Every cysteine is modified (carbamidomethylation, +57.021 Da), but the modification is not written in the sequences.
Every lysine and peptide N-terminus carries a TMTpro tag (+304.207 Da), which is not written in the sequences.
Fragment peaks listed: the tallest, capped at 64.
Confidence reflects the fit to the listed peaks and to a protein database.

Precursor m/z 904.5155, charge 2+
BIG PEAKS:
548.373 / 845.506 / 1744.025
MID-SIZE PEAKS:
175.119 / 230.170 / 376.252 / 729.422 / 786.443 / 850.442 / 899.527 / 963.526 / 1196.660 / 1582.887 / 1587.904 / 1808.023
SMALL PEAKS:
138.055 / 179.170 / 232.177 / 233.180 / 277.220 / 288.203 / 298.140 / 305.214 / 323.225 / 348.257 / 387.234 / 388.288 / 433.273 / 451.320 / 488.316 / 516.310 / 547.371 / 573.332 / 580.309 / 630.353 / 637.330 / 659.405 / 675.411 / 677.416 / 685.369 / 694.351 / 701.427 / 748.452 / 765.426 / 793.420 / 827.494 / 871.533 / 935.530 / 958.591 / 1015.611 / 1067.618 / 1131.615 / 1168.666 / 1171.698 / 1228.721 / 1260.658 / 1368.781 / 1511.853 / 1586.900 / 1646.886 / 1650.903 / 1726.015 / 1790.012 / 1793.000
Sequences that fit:
1) AGM[+15.9949]GGVGLPAEPK - secure, 99%
Mods: oxidation on M3; Cleavages seen: 12 of 12; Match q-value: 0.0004; Protein: Microtubule-associated protein (MAP4, A0A9F5IVT9); Measured neutral mass: 1807.016 Da
Assignments: 298.140 int PAE, 305.214 whole tag, 348.257 a1, 376.252 b1, 433.273 b2, 451.320 y1, 516.310 b3-CH4SO, 548.373 y2, 573.332 b4-CH4SO, 580.309 b3, 630.353 b5-CH4SO, 637.330 b4, 659.405 y3-H2O, 677.416 y3, 694.351 b5, 729.422 b6-CH4SO, 748.452 y4, 765.426 a6, 786.443 b7-CH4SO, 793.420 b6, 827.494 y5-H2O, 845.506 y5, 850.442 b7, 899.527 b8-CH4SO, 935.530 a8, 958.591 y6, 963.526 b8, 1015.611 y7, 1067.618 b10-CH4SO, 1131.615 b10, 1171.698 y9, 1196.660 b11-CH4SO, 1228.721 y10, 1260.658 b11, 1368.781 y12-CH4SO, 1808.023 p

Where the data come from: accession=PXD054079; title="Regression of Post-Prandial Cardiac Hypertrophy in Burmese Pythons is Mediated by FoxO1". The analysed material came from Python bivittatus. Digest: trypsin. Spectrometer: Q Exactive HF-X. Processing: isotope clusters collapsed and converted to charge 1; other peaks left as measured.